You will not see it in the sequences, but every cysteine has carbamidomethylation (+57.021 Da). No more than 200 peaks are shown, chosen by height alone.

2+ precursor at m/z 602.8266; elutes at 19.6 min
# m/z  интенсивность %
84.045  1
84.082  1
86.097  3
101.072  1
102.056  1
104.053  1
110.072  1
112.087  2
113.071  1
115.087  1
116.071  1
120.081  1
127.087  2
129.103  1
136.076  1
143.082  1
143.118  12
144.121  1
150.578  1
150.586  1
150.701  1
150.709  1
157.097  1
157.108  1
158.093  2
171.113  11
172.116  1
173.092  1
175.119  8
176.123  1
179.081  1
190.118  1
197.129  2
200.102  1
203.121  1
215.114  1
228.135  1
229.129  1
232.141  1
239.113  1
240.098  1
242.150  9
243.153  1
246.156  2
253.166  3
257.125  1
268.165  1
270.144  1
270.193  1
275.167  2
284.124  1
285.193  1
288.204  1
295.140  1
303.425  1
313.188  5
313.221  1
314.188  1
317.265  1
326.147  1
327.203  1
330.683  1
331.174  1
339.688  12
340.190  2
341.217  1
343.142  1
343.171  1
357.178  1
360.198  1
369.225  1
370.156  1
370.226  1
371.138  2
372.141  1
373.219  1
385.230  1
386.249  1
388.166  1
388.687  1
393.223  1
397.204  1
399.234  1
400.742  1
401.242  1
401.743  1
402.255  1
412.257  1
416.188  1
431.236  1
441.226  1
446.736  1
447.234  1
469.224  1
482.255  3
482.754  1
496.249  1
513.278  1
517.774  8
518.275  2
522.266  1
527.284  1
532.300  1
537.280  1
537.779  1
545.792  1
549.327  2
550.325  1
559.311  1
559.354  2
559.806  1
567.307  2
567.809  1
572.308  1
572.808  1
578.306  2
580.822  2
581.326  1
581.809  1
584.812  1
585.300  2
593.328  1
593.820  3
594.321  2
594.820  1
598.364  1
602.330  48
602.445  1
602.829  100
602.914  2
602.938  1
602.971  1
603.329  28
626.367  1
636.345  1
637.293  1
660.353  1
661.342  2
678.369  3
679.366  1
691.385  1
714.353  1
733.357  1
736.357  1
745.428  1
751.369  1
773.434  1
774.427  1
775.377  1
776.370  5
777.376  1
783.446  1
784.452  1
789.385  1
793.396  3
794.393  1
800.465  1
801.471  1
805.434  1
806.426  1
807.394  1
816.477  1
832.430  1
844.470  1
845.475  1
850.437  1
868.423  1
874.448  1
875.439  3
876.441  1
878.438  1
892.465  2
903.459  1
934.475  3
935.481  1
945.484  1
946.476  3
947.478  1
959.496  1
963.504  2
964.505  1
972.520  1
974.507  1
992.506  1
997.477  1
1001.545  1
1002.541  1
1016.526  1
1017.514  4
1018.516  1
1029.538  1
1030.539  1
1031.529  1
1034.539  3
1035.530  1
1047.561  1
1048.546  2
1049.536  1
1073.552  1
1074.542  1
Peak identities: 175.119 is y(1) +R | 246.156 is y(2) +A | 402.255 is y(3) +R | 549.327 is y(4) +F | 678.369 is y(5) +E | 339.688 is y(5)++ | 793.396 is y(6) +D | 397.204 is y(6)++ | 892.465 is y(7) +V | 446.736 is y(7)++ | 963.504 is y(8) +A | 482.255 is y(8)++ | 1034.539 is y(9) +A | 517.774 is y(9)++ | 567.307 is y(10)++ +V | 171.113 is b(2) +AV | 242.150 is b(3) +A | 313.188 is b(4) +A | 412.257 is b(5) +V | 527.284 is b(6) +D | 959.496 is b(9) +EFR | 1030.539 is b(10) +A | 157.108 is y(1)-H2O | 158.093 is y(1)-NH3 | 229.129 is y(2)-NH3 | 385.230 is y(3)-NH3 | 532.300 is y(4)-NH3 | 660.353 is y(5)-H2O | 661.342 is y(5)-NH3 | 330.683 is y(5)-H2O++ | 331.174 is y(5)-NH3++ | 776.370 is y(6)-NH3 | 388.687 is y(6)-NH3++ | 874.448 is y(7)-H2O | 875.439 is y(7)-NH3 | 945.484 is y(8)-H2O | 946.476 is y(8)-NH3 | 1016.526 is y(9)-H2O | 1017.514 is y(9)-NH3 | 143.118 is a(2) | 285.193 is a(4) | 1002.541 is a(10) | 593.820 is p-H2O++ | 602.829 is p++ | 115.087 is internal AA-CO | 143.082 is internal AA | 341.217 is internal VAAV | 357.178 is internal AAVD | 84.045 is imm E-H2O | 102.056 is imm E | 112.087 is imm R-NH3 | 120.081 is imm F | 144.121 is a(2) 13C | 172.116 is b(2) 13C | 176.123 is y(1) 13C | 243.153 is b(3) 13C | 314.188 is b(4) 13C | 340.190 is y(5)++ 13C | 447.234 is y(7)++ 13C | 482.754 is y(8)++ 13C | 518.275 is y(9)++ 13C | 550.325 is y(4) 13C | 567.809 is y(10)++ 13C | 594.321 is p-H2O++ 13C | 594.820 is p-H2O++ 13C2 | 777.376 is y(6)-NH3 13C | 794.393 is y(6) 13C | 876.441 is y(7)-NH3 13C | 947.478 is y(8)-NH3 13C | 964.505 is y(8) 13C | 1018.516 is y(9)-NH3 13C
Interpretation: AVAAVDEFRAR
Posterior probability: 0.99
Mods: none
Formula: C52H85N17O16
Intensity explained: 59%
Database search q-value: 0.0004
From protein: Outer membrane protein OprM (oprM, A0A0S4KS28)
Observed mass: 1203.639 Da
Order not shown by the fragments: none

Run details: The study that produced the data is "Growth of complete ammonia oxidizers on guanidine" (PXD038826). The sample originates from Candidatus Nitrospira inopinata. The proteins were cleaved with trypsin. Spectra were acquired by HCD fragmentation; the instrument was Q Exactive HF.